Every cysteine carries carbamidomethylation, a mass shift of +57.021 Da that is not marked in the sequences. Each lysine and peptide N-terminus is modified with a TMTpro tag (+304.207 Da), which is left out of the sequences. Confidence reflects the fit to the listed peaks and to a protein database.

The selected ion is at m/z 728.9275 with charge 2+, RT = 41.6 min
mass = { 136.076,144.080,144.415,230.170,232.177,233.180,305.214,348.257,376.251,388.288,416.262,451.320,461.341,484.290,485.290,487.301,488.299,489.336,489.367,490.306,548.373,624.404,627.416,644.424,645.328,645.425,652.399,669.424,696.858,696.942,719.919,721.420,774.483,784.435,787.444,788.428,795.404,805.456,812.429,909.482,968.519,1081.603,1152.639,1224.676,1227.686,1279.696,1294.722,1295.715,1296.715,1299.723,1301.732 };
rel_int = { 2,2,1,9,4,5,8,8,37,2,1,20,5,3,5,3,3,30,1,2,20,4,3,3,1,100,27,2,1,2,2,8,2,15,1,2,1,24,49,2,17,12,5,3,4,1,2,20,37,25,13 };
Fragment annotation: 136.076 [imm Y]; 305.214 [cleaved tag]; 348.257 [a1]; 376.251 [b1]; 451.320 [y1]; 461.341 [a2]; 489.336 [b2]; 548.373 [y2]; 624.404 [a3]; 627.416 [y3-H2O]; 645.425 [y3]; 652.399 [b3]; 719.919 [precursor-H2O(2+)]; 784.435 [a4]; 787.444 [y4-H2O]; 788.428 [y4-NH3]; 805.456 [y4]; 812.429 [b4]; 909.482 [b5]; 968.519 [y5]; 1081.603 [y6]
Putative IDs:
  AIYCPPK	99%
Elemental formula: C55[13C]14H111N11[15N]4O16S
Monoisotopic mass: 1455.8405 Da
Precursor mass error: -0.0 ppm
Bonds covered: 6 of 6
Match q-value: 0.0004
Neutral mass: 1455.840 Da
Cleavage: one end was not made by the enzyme

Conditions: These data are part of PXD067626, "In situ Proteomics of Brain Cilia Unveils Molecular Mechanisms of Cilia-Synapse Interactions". Taxon: Mus musculus. Recorded for this sample: extract: streptavidin-enriched biotinylated proteins; fraction: fraction 8. The protein sample was treated with trypsin for digestion. Fragmentation mode: HCD.